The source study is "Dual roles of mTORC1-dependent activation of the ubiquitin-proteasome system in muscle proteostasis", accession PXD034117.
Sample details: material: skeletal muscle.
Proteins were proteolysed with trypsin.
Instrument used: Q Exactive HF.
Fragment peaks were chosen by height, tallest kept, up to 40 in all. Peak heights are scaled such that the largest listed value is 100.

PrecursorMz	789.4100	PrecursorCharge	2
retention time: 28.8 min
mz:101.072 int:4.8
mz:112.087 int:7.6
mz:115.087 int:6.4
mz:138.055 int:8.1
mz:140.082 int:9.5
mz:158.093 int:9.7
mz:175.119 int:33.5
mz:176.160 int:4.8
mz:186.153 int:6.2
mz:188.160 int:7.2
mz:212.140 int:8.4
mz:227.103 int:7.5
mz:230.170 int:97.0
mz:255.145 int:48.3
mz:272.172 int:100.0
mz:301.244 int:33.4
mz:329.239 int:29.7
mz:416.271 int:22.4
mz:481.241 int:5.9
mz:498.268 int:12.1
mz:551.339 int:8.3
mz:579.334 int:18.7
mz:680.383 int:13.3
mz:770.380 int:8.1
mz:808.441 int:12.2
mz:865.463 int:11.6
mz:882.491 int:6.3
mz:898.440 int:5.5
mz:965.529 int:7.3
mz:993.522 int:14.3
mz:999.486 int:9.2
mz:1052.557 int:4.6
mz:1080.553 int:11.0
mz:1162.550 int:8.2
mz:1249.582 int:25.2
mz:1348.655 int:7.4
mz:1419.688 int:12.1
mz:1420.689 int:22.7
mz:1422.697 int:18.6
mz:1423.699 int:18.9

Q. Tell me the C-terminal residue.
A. Arginine (R)

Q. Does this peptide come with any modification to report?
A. Modified: yes (a TMT 6/10/11-plex tag on the N-terminus).

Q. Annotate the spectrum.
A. 175.119 (y1 +R), 272.172 (y2 +P), 498.268 (y4 +PE), 770.380 (y7 +GQS), 898.440 (y8 +Q), 999.486 (y9 +T), 1162.550 (y10 +Y), 1249.582 (y11 +S), 329.239 (b1 +[+229.1629]-V), 416.271 (b2 +S), 579.334 (b3 +Y), 680.383 (b4 +T), 808.441 (b5 +Q), 865.463 (b6 +G), 993.522 (b7 +Q), 1080.553 (b8 +S), 158.093 (y1-NH3), 255.145 (y2-NH3), 481.241 (y4-NH3), 301.244 (a1), 551.339 (a3), 965.529 (a7), 1052.557 (a8), 227.103 (internal-PE), 101.072 (Q immonium), 112.087 (R-NH3 immonium), 230.170 (intact tag)

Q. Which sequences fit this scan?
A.
#1 [+229.1629]-VSYTQGQSPEPR 99%

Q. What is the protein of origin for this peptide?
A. UPF0598 protein C8orf82 homolog (Q8VE95), residues 30 to 41; number of other genes with the same peptide: 1.

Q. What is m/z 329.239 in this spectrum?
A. The peak at m/z 329.239 is the ion b1, which here means the first residue (V), charge 1+.

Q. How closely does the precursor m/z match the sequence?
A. The theoretical m/z is 789.4097, which gives an error of +0.4 ppm.